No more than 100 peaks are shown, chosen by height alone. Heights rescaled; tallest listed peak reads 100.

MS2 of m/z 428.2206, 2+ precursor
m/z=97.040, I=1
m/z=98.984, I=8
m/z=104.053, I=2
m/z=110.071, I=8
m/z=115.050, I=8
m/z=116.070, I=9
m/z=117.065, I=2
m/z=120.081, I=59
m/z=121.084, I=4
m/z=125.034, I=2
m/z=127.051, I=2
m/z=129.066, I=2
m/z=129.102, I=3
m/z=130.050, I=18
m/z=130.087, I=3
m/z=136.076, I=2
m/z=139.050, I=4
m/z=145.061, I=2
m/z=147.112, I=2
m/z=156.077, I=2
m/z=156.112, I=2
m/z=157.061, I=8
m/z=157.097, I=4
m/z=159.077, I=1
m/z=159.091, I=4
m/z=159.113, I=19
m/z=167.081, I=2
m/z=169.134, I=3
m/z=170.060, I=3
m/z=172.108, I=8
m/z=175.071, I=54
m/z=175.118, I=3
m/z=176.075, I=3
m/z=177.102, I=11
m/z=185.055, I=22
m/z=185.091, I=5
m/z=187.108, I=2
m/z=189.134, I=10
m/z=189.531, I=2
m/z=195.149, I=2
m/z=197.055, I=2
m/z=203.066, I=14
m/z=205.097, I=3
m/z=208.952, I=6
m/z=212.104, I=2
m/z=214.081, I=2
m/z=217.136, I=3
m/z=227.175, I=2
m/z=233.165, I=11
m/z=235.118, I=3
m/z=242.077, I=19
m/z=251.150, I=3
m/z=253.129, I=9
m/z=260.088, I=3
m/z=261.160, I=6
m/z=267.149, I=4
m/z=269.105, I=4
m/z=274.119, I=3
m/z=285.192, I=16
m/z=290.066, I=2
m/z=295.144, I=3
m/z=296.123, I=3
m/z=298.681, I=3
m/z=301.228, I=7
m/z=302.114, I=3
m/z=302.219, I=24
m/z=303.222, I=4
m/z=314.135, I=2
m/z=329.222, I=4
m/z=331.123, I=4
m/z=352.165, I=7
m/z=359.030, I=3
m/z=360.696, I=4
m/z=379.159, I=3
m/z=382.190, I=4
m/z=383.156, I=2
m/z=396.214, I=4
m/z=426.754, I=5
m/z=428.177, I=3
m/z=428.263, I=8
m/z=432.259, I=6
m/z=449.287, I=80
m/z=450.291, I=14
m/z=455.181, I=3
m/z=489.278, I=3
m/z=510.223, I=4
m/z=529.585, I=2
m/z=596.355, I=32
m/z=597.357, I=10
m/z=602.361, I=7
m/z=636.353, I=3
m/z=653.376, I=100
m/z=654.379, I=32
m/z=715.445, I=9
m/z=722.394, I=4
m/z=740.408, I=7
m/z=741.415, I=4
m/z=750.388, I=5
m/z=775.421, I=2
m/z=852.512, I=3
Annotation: 189.134 (y1 +R(me)); 302.219 (y2 +L); 449.287 (y3 +F); 596.355 (y4 +F); 298.681 (y4 2+); 653.376 (y5 +G); 740.408 (y6 +S); 203.066 (b2 +DS); 260.088 (b3 +G); 172.108 (y1-NH3); 285.192 (y2-NH3); 432.259 (y3-NH3); 636.353 (y5-NH3); 722.394 (y6-H2O); 185.055 (b2-H2O); 242.077 (b3-H2O); 175.071 (a2); 117.065 (internal SG-CO); 127.051 (internal SG-H2O); 145.061 (internal SG); 177.102 (internal GF-CO); 205.097 (internal GF); 233.165 (internal FL-CO); 261.160 (internal FL); 267.149 (internal FF-CO); 295.144 (internal FF); 352.165 (internal GFF); 120.081 (Imm-F); 121.084 (Imm-F isotope); 176.075 (a2 isotope); 303.222 (y2 isotope); 450.291 (y3 isotope); 597.357 (y4 isotope); 654.379 (y5 isotope); 741.415 (y6 isotope)
Candidates:
- DSGFFLR(me) (fairly high, 90%)
Mods: methylation on R7
Elemental formula: C40H58N10O11
Theoretical neutral mass: 854.4287 Da
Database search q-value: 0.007
Precursor neutral mass: 854.427 Da
Residues the ladder does not order: none

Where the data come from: Biological source: Homo sapiens. Sample details: material: retinal pigment epithelium, organelle-enriched fraction; clinical group: no AMD (Minnesota Grading System stage 1). Protease: trypsin. Mass spectrometer used: Orbitrap Fusion Lumos.